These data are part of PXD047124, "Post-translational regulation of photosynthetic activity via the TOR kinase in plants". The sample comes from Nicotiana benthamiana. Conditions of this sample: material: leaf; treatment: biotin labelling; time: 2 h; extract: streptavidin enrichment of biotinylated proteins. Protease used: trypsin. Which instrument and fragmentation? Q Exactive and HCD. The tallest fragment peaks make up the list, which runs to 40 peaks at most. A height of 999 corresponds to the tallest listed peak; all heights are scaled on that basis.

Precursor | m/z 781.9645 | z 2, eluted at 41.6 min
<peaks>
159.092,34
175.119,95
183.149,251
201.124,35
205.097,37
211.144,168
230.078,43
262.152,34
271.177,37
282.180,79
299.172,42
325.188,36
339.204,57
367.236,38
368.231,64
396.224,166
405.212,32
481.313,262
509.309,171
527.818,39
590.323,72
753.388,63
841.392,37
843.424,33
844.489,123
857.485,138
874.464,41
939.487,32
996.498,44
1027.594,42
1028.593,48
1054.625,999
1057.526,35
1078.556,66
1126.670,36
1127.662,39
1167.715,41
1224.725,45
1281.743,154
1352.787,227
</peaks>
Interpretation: PLAGGLPIGAVLVTER - high, 99%
Mods: none; Intensity explained: 76%; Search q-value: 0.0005; Order not shown by the fragments: P1-L2, P7-I8, G9-V13, T14-E15
Matched peaks: 175.119 -> y1 +R, 405.212 -> y3 +TE, 844.489 -> y8, 1054.625 -> y10 +PI, 527.818 -> y10(2+), 1167.715 -> y11 +L, 1224.725 -> y12 +G, 1281.743 -> y13 +G, 1352.787 -> y14 +A, 211.144 -> b2 +PL, 282.180 -> b3 +A, 339.204 -> b4 +G, 396.224 -> b5 +G, 509.309 -> b6 +L, 183.149 -> a2, 368.231 -> a5, 481.313 -> a6, 201.124 -> internal VT, 299.172 -> internal LAGG, 325.188 -> internal GGLP